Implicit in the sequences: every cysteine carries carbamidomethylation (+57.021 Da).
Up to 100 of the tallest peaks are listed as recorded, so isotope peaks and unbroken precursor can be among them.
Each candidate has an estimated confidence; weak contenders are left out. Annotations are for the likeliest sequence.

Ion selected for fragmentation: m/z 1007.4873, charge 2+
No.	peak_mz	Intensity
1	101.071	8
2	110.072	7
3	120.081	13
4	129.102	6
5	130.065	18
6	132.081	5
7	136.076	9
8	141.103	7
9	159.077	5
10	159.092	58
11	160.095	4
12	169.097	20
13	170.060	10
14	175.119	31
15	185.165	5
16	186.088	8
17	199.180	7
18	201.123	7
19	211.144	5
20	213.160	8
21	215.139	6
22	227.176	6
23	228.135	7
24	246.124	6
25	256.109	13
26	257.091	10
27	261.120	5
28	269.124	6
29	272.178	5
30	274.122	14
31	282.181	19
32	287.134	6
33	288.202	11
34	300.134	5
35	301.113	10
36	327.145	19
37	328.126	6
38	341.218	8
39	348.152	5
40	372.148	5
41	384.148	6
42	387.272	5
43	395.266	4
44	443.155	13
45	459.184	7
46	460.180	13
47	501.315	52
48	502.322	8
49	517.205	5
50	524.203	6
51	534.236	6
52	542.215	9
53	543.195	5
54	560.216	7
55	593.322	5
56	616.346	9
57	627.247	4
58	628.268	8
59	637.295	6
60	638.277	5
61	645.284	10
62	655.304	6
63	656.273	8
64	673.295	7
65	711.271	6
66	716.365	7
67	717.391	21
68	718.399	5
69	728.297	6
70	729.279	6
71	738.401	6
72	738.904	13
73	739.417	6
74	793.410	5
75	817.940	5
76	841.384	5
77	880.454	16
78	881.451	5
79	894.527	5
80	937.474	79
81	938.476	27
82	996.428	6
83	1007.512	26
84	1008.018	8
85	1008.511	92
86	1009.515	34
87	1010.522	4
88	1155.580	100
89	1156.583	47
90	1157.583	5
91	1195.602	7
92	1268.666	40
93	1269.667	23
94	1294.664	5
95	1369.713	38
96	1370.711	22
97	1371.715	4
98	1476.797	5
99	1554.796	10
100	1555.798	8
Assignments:
y1 +R	175.12
y2 +I	288.20
y3 +V	387.27
y4 +N	501.32
y5 +D	616.35
y6 +T	717.39
y7 +Y	880.45
y8 +G	937.47
y10 +FA	1155.58
y11 +L	1268.67
y12 +T	1369.71
y14 +GQ	1554.80
b2 +WS	274.12
b4 +AD	460.18
b5 +G	517.21
b2-H2O	256.11
b3-H2O	327.15
b6-H2O	627.25
b7-H2O	728.30
b7-NH3	729.28
b8-H2O	841.38
a2	246.12
internal SA	159.08
internal VI-CO	185.17
internal GQ	186.09
internal VI	213.16
internal TL	215.14
internal GQT-H2O	269.12
internal GQT	287.13
internal DGQ	301.11
imm. Q	101.07
imm. F	120.08
imm. Y	136.08
imm. W	159.09
imm. W isotope	160.10
y4 isotope	502.32
y6 isotope	718.40
y7 isotope	881.45
y8 isotope	938.48
y10 isotope	1156.58
y10 2nd isotope	1157.58
y11 isotope	1269.67
y12 isotope	1370.71
y12 2nd isotope	1371.72
y14 isotope	1555.80
Likeliest peptide: WSADGQTLFAGYTDNVIR
How sure: confident
Modified residues: none
Mass error: +0.4 ppm
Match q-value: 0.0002
Protein: Small ribosomal subunit protein RACK1 (ASC1, P38011)
Protein's organism: Saccharomyces cerevisiae
Observed mass: 2012.960 Da

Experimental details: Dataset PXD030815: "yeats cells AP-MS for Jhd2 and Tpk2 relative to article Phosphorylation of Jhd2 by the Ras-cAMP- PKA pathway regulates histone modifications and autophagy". Source organism: Saccharomyces cerevisiae. The sample: material: affinity-purified protein complexes from cell lysate; medium: YPD rich medium; time: grown to OD600 1.0; extract: anti-FLAG or IgG bead affinity purification, on-bead trypsin digest. Digested with trypsin. Fragmentation: HCD; instrument: Q Exactive HF.